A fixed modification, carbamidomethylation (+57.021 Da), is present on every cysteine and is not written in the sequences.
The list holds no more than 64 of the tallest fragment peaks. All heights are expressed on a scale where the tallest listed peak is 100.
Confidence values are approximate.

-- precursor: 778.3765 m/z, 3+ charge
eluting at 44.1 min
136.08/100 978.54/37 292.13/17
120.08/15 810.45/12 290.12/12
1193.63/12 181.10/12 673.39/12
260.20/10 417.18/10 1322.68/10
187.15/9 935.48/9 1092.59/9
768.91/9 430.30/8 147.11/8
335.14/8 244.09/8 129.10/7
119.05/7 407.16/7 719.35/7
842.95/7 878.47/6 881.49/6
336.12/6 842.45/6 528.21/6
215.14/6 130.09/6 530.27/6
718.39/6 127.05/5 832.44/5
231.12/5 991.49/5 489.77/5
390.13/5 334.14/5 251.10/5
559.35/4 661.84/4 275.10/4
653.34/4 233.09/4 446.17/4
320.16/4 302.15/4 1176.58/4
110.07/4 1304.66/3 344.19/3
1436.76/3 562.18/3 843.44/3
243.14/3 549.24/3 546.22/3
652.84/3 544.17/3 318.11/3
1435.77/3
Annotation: 147.11 = y1; 260.20 = y2; 187.15 = y3^2; 430.30 = y4; 559.35 = y5; 673.39 = y6; 810.45 = y7; 881.49 = y8; 978.54 = y9; 489.77 = y9^2; 1092.59 = y10; 1193.63 = y11; 1322.68 = y12; 661.84 = y12^2; 1435.77 = y13; 718.39 = y13^2; 768.91 = y14^2; 842.45 = y15^2; 935.48 = y17^2; 336.12 = b3; 129.10 = y1-H2O; 130.09 = y1-NH3; 1304.66 = y12-H2O; 652.84 = y12-H2O^2; 653.34 = y12-NH3^2; 318.11 = b3-H2O; 446.17 = b4-H2O; 562.18 = b5-NH3; 215.14 = int TI; 243.14 = int IE; 244.09 = int QD; 292.13 = int YQ; 302.15 = int AFT-H2O; 320.16 = int AFT; 334.14 = int DAF; 344.19 = int TIE; 407.16 = int DYQ; 110.07 = H immonium; 120.08 = F immonium; 136.08 = Y immonium; 842.95 = y15^2 iso1
Sequence: GDYQDAFTIETNPAHNEGIIK, 99%
Modifications: none
Molecular formula: C102H153N27O36
Precursor mass error: +4.5 ppm
Matched intensity: 75%
Protein match: Cadherin-5 (CDH5, P33151)
Protein positions: 300-320
Species: Homo sapiens
Precursor neutral mass: 2332.108 Da
Residues the ladder does not order: G1-Y3, D5-A6

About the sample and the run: organism=Homo sapiens. The sample was digested using trypsin. Ion dissociation was performed by HCD.